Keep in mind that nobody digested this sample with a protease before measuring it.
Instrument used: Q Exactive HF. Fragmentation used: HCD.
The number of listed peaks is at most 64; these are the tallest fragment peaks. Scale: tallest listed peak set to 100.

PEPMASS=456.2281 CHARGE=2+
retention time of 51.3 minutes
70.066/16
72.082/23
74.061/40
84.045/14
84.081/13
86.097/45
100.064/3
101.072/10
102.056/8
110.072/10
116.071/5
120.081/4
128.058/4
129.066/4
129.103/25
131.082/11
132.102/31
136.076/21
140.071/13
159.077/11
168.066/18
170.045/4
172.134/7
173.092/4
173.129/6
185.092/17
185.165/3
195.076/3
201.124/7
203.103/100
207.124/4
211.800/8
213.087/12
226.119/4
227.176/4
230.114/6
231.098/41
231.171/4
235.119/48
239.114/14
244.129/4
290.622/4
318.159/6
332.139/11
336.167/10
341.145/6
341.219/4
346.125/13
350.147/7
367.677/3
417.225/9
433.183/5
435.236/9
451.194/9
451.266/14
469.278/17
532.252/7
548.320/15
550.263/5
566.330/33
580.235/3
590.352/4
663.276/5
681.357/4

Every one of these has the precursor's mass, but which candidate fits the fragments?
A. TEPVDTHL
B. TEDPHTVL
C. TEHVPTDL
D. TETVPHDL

B.

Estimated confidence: 0.99
Identified fragments: {"y1": 132.102, "y2": 231.171, "y4": 469.278, "y5": 566.330, "y6": 681.357, "b2": 231.098, "b3": 346.125, "b5": 580.235, "b5(2+)": 290.622, "b6(2+)": 341.145, "y4-18": 451.266, "y5-18": 548.320, "b2-18": 213.087, "b6-18": 663.276, "b6-18(2+)": 332.139, "a1": 74.061, "a2": 203.103, "internal TV-28": 173.129, "internal TV": 201.124, "internal PH-28": 207.124, "internal PH": 235.119, "internal HT": 239.114, "internal PHT-18": 318.159, "internal PHT": 336.167, "internal DPH": 350.147, "internal PHTV": 435.236, "internal DPHT": 451.194, "imm(P)": 70.066, "imm(V)": 72.082, "imm(E-18)": 84.045, "imm(L/I)": 86.097, "imm(E)": 102.056, "imm(H)": 110.072}